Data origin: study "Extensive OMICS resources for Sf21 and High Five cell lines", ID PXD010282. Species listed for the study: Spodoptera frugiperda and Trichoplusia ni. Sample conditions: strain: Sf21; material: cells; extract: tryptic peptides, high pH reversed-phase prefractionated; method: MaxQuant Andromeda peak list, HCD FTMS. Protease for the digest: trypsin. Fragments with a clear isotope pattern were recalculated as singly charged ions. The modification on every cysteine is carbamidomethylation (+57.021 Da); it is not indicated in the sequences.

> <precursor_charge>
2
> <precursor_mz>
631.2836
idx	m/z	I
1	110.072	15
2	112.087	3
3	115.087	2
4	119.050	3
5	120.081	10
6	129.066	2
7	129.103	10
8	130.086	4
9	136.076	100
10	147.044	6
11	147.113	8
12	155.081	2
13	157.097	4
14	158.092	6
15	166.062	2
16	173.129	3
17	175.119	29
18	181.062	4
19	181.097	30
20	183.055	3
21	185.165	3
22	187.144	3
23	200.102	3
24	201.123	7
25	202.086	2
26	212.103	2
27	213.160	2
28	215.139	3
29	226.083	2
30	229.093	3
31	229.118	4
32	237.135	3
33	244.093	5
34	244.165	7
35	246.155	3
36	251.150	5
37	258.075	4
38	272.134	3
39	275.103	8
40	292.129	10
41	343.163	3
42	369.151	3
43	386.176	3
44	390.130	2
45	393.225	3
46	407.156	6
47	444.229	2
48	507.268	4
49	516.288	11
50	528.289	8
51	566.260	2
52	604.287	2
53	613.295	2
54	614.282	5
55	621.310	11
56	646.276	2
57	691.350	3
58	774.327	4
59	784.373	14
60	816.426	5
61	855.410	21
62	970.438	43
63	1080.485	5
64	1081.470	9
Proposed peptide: YQDAYNNFAR (confidence 99%)
Modifications: none
Theoretical neutral mass: 1260.5523 Da
Share of listed intensity explained: 59%
Bond coverage: 8 of 9
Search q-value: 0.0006
Observed mass: 1260.553 Da
Residues the ladder does not order: Y1-Q2
Annotation: {"112.087": "imm R-NH3", "120.081": "imm F", "136.076": "imm Y", "158.092": "y1-NH3", "175.119": "y1", "229.093": "internal-NN", "244.093": "internal-QD", "246.155": "y2", "275.103": "b2-NH3", "292.129": "b2", "390.130": "b3-NH3", "393.225": "y3", "407.156": "b3", "507.268": "y4", "604.287": "y5-NH3", "621.310": "y5", "784.373": "y6", "855.410": "y7", "970.438": "y8", "1080.485": "y9-H2O", "1081.470": "y9-NH3"}